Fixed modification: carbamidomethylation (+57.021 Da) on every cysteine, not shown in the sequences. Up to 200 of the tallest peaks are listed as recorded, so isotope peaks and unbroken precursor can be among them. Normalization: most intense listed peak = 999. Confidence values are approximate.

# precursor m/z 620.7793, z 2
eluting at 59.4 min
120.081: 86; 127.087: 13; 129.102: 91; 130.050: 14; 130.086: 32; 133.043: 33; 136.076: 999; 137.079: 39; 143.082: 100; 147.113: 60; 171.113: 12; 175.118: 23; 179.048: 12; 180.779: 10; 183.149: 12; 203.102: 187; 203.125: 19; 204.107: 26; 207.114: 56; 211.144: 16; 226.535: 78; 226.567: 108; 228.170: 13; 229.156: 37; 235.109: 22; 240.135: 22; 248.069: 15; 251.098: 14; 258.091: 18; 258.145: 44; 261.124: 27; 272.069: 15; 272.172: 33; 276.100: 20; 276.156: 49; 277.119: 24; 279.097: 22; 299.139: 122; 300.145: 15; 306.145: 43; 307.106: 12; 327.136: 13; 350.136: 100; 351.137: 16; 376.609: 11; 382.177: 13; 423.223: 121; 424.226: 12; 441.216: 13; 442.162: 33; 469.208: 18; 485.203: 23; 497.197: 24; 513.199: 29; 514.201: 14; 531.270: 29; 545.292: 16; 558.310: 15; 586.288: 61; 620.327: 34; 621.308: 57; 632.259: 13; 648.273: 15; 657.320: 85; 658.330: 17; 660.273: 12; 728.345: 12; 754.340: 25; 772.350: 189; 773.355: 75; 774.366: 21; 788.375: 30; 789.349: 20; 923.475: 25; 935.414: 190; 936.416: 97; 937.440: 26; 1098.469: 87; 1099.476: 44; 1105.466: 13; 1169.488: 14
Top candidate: AAYYDAYFEK (prob. 0.99)
Modified residues: none
Formula: C60H77N11O18
Bond coverage: 8 of 9
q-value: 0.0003
Protein: Glutamyl-tRNA(Gln) amidotransferase subunit A (gatA, A0ABX5QSR1)
Species: Fervidobacterium changbaicum
Precursor neutral mass: 1239.544 Da
Specificity: one end was not made by the enzyme
Residues the ladder does not order: none
Fragment annotation: 147.113 [y1] | 276.156 [y2] | 423.223 [y3] | 586.288 [y4] | 657.320 [y5] | 772.350 [y6] | 935.414 [y7] | 1098.469 [y8] | 143.082 [b2] | 306.145 [b3] | 469.208 [b4] | 129.102 [y1-H2O] | 130.086 [y1-NH3] | 258.145 [y2-H2O] | 754.340 [y6-H2O] | 441.216 [a4] | 207.114 [internal AY-CO] | 235.109 [internal AY] | 277.119 [internal FE] | 279.097 [internal YD] | 299.139 [internal YY-CO] | 327.136 [internal YY] | 350.136 [internal YDA] | 382.177 [internal AYF] | 442.162 [internal YYD] | 513.199 [internal AYYD] | 120.081 [immonium F] | 136.076 [immonium Y] | 137.079 [immonium Y 13C] | 300.145 [internal YY-CO 13C] | 351.137 [internal YDA 13C] | 424.226 [y3 13C] | 514.201 [internal AYYD 13C] | 773.355 [y6 13C] | 774.366 [y6 13C2] | 936.416 [y7 13C] | 1099.476 [y8 13C]

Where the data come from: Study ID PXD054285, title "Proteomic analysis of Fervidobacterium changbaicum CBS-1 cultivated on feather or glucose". Organism: Fervidobacterium changbaicum. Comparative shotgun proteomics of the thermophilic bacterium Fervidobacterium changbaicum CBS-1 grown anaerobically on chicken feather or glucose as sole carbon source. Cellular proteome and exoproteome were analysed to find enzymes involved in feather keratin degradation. Experimental condition: strain: CBS-1; genome: CP026721. Digestion enzyme: trypsin. Instrument of acquisition: Orbitrap Exploris 480.